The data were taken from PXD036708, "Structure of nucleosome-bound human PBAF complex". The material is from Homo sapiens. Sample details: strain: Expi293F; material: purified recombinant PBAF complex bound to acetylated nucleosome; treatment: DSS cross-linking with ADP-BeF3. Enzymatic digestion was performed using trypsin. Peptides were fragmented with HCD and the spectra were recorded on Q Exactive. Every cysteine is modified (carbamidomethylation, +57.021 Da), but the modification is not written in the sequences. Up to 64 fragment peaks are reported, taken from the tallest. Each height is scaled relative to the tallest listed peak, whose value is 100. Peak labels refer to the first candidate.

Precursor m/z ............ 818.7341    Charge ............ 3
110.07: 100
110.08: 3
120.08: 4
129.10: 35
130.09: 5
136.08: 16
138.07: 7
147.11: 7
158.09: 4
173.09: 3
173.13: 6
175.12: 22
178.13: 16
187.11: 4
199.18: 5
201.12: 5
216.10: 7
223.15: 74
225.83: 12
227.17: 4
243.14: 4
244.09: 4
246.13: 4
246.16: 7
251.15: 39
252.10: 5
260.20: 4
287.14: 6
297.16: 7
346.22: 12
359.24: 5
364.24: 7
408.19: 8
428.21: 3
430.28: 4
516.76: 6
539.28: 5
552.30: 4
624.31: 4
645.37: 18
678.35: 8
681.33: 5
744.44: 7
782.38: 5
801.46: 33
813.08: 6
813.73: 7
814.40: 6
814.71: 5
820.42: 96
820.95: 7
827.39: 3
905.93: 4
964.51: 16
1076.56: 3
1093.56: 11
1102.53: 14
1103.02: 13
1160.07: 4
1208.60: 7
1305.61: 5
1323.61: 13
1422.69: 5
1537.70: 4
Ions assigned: 110.07 immonium H | 136.08 immonium Y | 158.09 y1-NH3 | 175.12 y1 | 187.11 int(VS) | 199.18 int(II-CO) | 216.10 int(SQ) | 223.15 a2 | 227.17 int(II) | 243.14 int(IE) | 244.09 int(EN) | 246.16 y2 | 251.15 b2 | 287.14 int(SQA) | 346.22 b3-H2O | 359.24 y3 | 364.24 b3 | 430.28 y4 | 516.76 b9^2 | 645.37 y6 | 678.35 b6 | 681.33 b12^2 | 744.44 y7 | 801.46 y8 | 964.51 y9 | 1076.56 y10-NH3 | 1093.56 y10 | 1102.53 y20^2 | 1208.60 y11 | 1305.61 y12-H2O | 1323.61 y12 | 1422.69 y13 | 1537.70 y14
Match: HIIENAKQ[Ammonia-loss]DVDDEYGVSQALAR - 65% or HIIEN[Ammonia-loss]AKQDVDDEYGVSQALAR - 10% or none of these - 25%
The peaks do not settle the modification site.
Measured neutral mass: 2453.180 Da